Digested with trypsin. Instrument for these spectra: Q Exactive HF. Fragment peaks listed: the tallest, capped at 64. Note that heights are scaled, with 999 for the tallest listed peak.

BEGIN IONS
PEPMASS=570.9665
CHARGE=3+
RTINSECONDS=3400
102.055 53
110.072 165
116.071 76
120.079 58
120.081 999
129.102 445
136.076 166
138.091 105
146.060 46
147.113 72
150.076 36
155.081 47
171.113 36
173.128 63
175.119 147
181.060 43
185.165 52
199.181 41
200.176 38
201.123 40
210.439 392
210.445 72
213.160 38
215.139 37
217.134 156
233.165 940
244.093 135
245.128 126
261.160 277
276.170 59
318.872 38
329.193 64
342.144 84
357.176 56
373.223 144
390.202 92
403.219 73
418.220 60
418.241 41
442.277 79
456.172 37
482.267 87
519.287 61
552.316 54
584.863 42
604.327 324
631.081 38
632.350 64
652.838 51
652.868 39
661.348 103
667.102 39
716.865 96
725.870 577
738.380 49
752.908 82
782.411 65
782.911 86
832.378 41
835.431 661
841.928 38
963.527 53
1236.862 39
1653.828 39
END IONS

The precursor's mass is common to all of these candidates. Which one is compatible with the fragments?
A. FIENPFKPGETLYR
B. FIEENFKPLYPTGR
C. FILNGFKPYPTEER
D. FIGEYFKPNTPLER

Best fit: A

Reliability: 99%
Ions assigned:
- Imm-E, 102.06
- Imm-F, 120.08
- Imm-Y, 136.08
- PG internal, 155.08
- y_1, 175.12
- TL internal, 215.14
- PF-28 internal, 217.13
- a_2, 233.17
- EN internal, 244.09
- PF internal, 245.13
- b_2, 261.16
- FK internal, 276.17
- IEN internal, 357.18
- PFK internal, 373.22
- b_3, 390.20
- y_7^2+, 418.22
- y_8^2+, 482.27
- y_4, 552.32
- y_10^2+, 604.33
- y_11-17^2+, 652.84
- y_11^2+, 661.35
- y_12-18^2+, 716.87
- y_12^2+, 725.87
- y_6, 738.38
- y_13^2+, 782.41
- y_13^2+ isotope, 782.91
- y_7, 835.43
- y_8, 963.53